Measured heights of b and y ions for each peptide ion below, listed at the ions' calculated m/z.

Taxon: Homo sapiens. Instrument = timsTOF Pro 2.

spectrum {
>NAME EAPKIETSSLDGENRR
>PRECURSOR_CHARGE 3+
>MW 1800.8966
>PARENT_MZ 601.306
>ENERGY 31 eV
# m/z,rel_int,assignment
316.167,451,y5^2
445.263,226,y3
517.255,469,y9^2
539.319,113,b5
567.779,265,y10^2
614.806,62,b12^2
631.327,56,y5
632.300,942,y11^2
688.842,999,y12^2
746.354,248,y6
752.889,135,y13^2
801.416,265,y14^2
943.473,226,b9
1171.584,62,b11
}

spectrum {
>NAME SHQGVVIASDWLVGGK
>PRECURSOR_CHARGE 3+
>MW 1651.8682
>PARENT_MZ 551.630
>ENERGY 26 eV
# m/z,rel_int,assignment
261.156,272,y3
353.157,370,b3
360.224,272,y4
361.203,162,b7^2
396.722,71,b8^2
410.178,65,b4
473.308,234,y5
509.247,649,b5
590.791,65,b11^2
608.315,999,b6
647.333,324,b12^2
659.388,467,y6
721.399,376,b7
774.414,500,y7
792.436,409,b8
861.446,292,y8
932.484,571,y9
994.495,285,b10
1045.568,71,y10
}

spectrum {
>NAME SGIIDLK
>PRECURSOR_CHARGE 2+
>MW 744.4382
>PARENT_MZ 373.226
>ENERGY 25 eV
# m/z,rel_int,assignment
260.197,632,y2
371.229,321,b4
375.224,276,y3
486.256,321,b5
488.308,999,y4
}

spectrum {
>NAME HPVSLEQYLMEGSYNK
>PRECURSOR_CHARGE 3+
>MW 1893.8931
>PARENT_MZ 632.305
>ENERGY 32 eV
# m/z,rel_int,assignment
235.119,230,b2
261.156,370,y2
334.187,356,b3
396.206,475,b7^2
414.681,147,y7^2
421.219,342,b4
424.219,286,y3
477.738,426,b8^2
511.251,84,y4
534.303,538,b5
568.273,447,y5
599.800,70,b10^2
663.346,461,b6
681.306,70,y11^2
697.315,755,y6
791.405,496,b7
828.356,999,y7
941.440,573,y8
954.468,538,b8
1067.552,300,b9
1104.503,230,y9
1198.593,182,b10
}

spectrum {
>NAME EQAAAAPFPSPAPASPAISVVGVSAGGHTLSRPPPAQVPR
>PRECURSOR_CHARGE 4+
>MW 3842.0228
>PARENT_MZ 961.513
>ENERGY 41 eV
# m/z,rel_int,assignment
471.220,211,b5
542.257,903,b6
785.434,999,y15^2
786.378,864,b8
864.469,461,y17^2
942.514,941,y19^2
992.048,692,y20^2
1313.667,192,b29^2
1353.246,711,y28^2
1437.291,403,y30^2
1529.333,403,y32^2
}